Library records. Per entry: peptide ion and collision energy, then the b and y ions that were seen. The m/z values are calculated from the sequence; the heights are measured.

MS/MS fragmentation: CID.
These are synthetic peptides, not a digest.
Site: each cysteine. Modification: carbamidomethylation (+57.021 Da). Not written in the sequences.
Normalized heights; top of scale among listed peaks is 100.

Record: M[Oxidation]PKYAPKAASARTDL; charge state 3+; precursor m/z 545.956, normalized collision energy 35
1029.5687:3 "y10"
932.5160:3 "y9"
832.4386:28 "b7"
804.4210:100 "y8"
752.8824:16 "b14++"
744.9121:19 "y14++"
733.3839:100 "y7"
704.3436:12 "b6"
696.3857:91 "y13++"
695.3690:5 "b13++"
662.3468:93 "y6"
644.8452:16 "b12++"
632.3383:88 "y12++"
607.2908:38 "b5"
575.3148:43 "y5"
566.7946:3 "b11++"
550.8066:3 "y11++"
531.2761:24 "b10++"
515.2880:50 "y10++"
504.2776:22 "y4"
487.7600:43 "b9++"
466.7616:14 "y9++"
452.2415:79 "b8++"
416.7229:59 "b7++"
402.7141:9 "y8++"
373.1904:5 "b3"
367.1956:3 "y7++"
352.6754:17 "b6++"
348.1765:3 "y3"
247.1288:3 "y2"
245.0954:10 "b2"
187.0988:2 "b3++"

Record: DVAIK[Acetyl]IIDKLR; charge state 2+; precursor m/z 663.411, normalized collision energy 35
1151.7035:8 "b10"
1111.7197:12 "y9"
1040.6826:15 "y8"
1038.6194:2 "b9"
927.5986:63 "y7"
910.5244:24 "b8"
795.4975:12 "b7"
757.4930:57 "y6"
682.4134:19 "b6"
644.4090:38 "y5"
605.8977:25 "y10++"
569.3293:20 "b5"
556.3635:63 "y9++"
531.3250:21 "y4"
520.8450:27 "y8++"
464.3029:18 "y7++"
455.7658:4 "b8++"
416.2980:100 "y3"
399.2238:12 "b4"
398.2524:2 "b7++"
288.2030:4 "y2"
286.1397:21 "b3"
215.1026:10 "b2"

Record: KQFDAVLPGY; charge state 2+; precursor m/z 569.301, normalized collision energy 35
956.5200:3 "b9"
802.4457:100 "b7"
689.3617:28 "b6"
590.2933:2 "b5"
548.3079:1 "y5"
478.7636:3 "b9++"
450.2529:8 "b8++"
449.2395:28 "y4"
336.1554:77 "y3"
239.1026:2 "y2"
182.0812:2 "y1"

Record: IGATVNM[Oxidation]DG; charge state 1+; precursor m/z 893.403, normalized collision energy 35
818.3713:100 "b8"
780.3193:8 "y8"
723.2978:23 "y7"
703.3444:16 "b7"
652.2607:28 "y6"
556.3090:9 "b6"
551.2130:17 "y5"
452.1446:72 "y4"
442.2660:8 "b5"
343.1976:2 "b4"
338.1017:4 "y3"

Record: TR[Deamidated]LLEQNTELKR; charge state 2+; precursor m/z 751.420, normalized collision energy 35
1327.7216:3 "b11"
1243.7004:64 "y10"
1199.6266:4 "b10"
1130.6165:46 "y9"
1086.5426:5 "b9"
1017.5323:62 "y8"
957.5000:2 "b8"
888.4897:45 "y7"
856.4523:2 "b7"
760.4312:19 "y6"
742.4094:23 "b6"
700.8964:3 "y11++"
664.3644:2 "b11++"
646.3882:12 "y5"
622.3539:100 "y10++"
614.3508:6 "b5"
565.8118:8 "y9++"
545.3406:7 "y4"
509.2698:4 "y8++"
485.3082:4 "b4"
444.7485:2 "y7++"
416.2980:16 "y3"
372.2242:20 "b3"
303.2139:5 "y2"
259.1401:7 "b2"

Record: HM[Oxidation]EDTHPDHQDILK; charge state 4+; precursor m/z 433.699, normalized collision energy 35
736.7966:6 "b12++"
680.2546:5 "b11++"
630.2188:2 "b5"
616.3665:4 "y5"
558.7118:12 "b9++"
551.7856:1 "y9++"
532.2437:4 "y13+++"
529.1711:41 "b4"
491.5335:9 "b12+++"
490.1823:4 "b8++"
488.3079:5 "y4"
483.2562:24 "y8++"
453.8388:10 "b11+++"
415.4965:6 "b10+++"
414.1442:4 "b3"
401.8754:100 "y10+++"
384.1425:6 "b6++"
377.2163:5 "y6++"
373.2809:9 "y3"
368.1928:3 "y9+++"
322.5065:1 "y8+++"
308.6869:4 "y5++"
285.1016:2 "b2"
260.1969:2 "y2"
147.1128:2 "y1"
130.6021:2 "y2++"

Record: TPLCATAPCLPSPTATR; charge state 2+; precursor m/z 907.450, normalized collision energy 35
1502.7090:3 "y14"
1342.6783:6 "y13"
1271.6412:14 "y12"
1269.5966:2 "b12"
1170.5936:16 "y11"
1099.5564:100 "y10"
1085.5118:9 "b10"
1002.5037:2 "y9"
972.4277:1 "b9"
856.9266:2 "y16++"
842.4730:3 "y8"
808.4001:1 "y15++"
729.3890:19 "y7"
715.3444:13 "b7"
671.8428:1 "y13++"
644.3073:3 "b6"
545.3042:4 "y5"
543.2595:4 "b5"
472.2224:2 "b4"

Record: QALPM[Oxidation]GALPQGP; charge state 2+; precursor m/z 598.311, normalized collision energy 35
1080.5507:5 "b11"
1023.5292:12 "b10"
883.4342:48 "y9"
798.4178:100 "b8"
685.3338:75 "b7"
639.3461:4 "y7"
614.2966:2 "b6"
582.3246:3 "y6"
557.2752:4 "b5"
511.2875:71 "y5"
398.2034:92 "y4"
313.1870:22 "b3"
200.1030:2 "b2"
173.0921:1 "y2"

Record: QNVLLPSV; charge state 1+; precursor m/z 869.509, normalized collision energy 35
752.4301:24 "b7"
741.4505:1 "y7"
665.3981:4 "b6"
627.4076:3 "y6"
568.3453:100 "b5"
528.3392:3 "y5"
455.2613:22 "b4"
415.2551:8 "y4"
342.1772:12 "b3"
302.1711:4 "y3"

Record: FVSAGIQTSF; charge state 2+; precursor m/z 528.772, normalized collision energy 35
891.4570:17 "b9"
810.3992:3 "y8"
804.4250:5 "b8"
723.3672:4 "y7"
703.3774:17 "b7"
652.3301:3 "y6"
595.3086:3 "y5"
575.3188:100 "b6"
482.2245:98 "y4"
462.2347:4 "b5"
405.2133:4 "b4"
354.1660:11 "y3"
334.1761:2 "b3"
253.1183:6 "y2"
247.1441:2 "b2"
166.0863:12 "y1"

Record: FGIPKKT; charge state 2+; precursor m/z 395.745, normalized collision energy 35
671.4239:20 "b6"
643.4138:11 "y6"
586.3923:9 "y5"
543.3289:3 "b5"
473.3082:100 "y4"
376.2554:4 "y3"
336.2156:9 "b6++"
322.2105:8 "y6++"
318.1812:19 "b3"
293.6998:11 "y5++"
248.1605:8 "y2"
205.0972:18 "b2"
120.0655:13 "y1"

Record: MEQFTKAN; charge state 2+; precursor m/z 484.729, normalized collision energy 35
837.4101:21 "y7"
836.3971:26 "b7"
765.3600:24 "b6"
708.3675:100 "y6"
637.2650:15 "b5"
580.3090:81 "y5"
536.2173:20 "b4"
433.2405:45 "y4"
419.2087:14 "y7++"
418.7022:7 "b7++"
389.1489:44 "b3"
383.1836:7 "b6++"
354.6874:44 "y6++"
332.1928:17 "y3"
261.0904:68 "b2"
217.1239:1 "y4++"
204.0979:13 "y2"

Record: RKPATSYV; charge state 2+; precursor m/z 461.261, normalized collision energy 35
804.4363:11 "b7"
641.3729:25 "b6"
637.3192:11 "y6"
554.3409:15 "b5"
453.2932:38 "b4"
402.7218:100 "b7++"
383.2107:1 "y7++"
382.2561:3 "b3"
368.1816:4 "y3"
321.1901:3 "b6++"
285.2033:11 "b2"
281.1496:29 "y2"
277.6741:2 "b5++"

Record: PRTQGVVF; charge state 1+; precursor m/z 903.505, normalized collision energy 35
806.4519:4 "y7"
738.4257:100 "b7"
650.3508:1 "y6"
639.3573:20 "b6"
549.3031:2 "y5"
540.2889:7 "b5"
483.2674:12 "b4"
355.2088:4 "b3"
254.1611:5 "b2"